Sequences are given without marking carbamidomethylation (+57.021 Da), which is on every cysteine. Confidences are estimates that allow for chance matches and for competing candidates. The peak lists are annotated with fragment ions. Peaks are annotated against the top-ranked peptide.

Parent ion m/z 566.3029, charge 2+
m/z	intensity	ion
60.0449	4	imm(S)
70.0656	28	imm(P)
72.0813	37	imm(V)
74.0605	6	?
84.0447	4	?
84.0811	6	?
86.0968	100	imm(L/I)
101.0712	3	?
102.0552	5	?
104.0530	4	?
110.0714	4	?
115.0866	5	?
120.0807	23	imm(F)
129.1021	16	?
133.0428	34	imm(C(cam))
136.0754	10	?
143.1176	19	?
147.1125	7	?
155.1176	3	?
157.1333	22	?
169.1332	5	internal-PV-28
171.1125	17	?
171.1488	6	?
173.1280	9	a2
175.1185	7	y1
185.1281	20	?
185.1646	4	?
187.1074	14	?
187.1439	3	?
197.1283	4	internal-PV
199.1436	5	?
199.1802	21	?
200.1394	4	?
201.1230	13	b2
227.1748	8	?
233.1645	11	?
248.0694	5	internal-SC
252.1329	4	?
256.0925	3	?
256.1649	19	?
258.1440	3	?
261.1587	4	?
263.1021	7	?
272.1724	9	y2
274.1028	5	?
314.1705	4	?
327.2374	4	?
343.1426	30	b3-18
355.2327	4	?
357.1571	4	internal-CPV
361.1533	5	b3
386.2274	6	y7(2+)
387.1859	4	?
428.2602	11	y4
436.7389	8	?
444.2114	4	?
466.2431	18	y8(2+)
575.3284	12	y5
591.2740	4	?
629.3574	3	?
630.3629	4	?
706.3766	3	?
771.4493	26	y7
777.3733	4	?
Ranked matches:
  LSCPVFGVPR - 99%
Calculated mass: 1130.5907 Da; Error: +0.5 ppm; Bond coverage: 6 of 9; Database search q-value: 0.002; Protein match: 6-phosphogluconate dehydrogenase NADP-binding domain-containing protein (CNAG_01492, J9VTW1); Precursor neutral mass: 1130.591 Da; Order not fixed by the main ion series: L1-S2, P4-V5, G7-V8

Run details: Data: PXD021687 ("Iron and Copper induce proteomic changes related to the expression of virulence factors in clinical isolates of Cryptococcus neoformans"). The sample was taken from Cryptococcus neoformans VNI. Experimental condition: strain: clinical isolate 2807 (VNI); material: cytoplasmic protein extract of yeast cells; medium: minimal medium. Proteins were subjected to digestion with trypsin. Instrument of acquisition: Q Exactive HF.